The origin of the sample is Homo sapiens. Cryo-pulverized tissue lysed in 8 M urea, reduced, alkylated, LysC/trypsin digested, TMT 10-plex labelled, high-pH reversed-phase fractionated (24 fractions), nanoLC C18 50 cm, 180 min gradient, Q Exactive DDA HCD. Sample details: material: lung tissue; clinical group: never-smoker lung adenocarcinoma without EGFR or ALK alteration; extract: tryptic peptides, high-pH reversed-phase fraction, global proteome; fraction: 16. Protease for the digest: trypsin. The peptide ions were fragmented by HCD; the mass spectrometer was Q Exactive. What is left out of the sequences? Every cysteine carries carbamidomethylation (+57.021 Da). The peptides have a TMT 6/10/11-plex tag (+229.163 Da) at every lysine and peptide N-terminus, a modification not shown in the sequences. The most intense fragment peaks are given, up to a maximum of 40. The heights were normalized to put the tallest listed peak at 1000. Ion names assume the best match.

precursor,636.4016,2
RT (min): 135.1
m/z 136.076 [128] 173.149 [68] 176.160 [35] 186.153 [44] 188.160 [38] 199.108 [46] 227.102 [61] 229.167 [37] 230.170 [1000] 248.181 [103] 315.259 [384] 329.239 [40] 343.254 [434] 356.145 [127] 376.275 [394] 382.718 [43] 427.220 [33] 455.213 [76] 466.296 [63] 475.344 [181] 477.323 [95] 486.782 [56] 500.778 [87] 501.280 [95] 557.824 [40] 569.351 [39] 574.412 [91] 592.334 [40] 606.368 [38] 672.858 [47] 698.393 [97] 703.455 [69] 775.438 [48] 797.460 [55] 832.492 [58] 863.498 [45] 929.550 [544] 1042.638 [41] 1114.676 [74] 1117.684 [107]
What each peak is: y1 (376.275); y2 (475.344); y3 (574.412); y4 (703.455); y5 (832.492); y6 (929.550); b1 (343.254); b3 (569.351); b4 (698.393); b5 (797.460); a1 (315.259); internal-PE-28 (199.108); internal-PE (227.102); internal-PEE (356.145); internal-PEEV (455.213); whole tag (230.170)
Putative peptide: LPEEVVK
Confidence: near certain, 99%
PTMs: only the fixed ones; Bond coverage: 6 of 6; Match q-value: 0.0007; Organism: Homo sapiens; Neutral mass: 1270.789 Da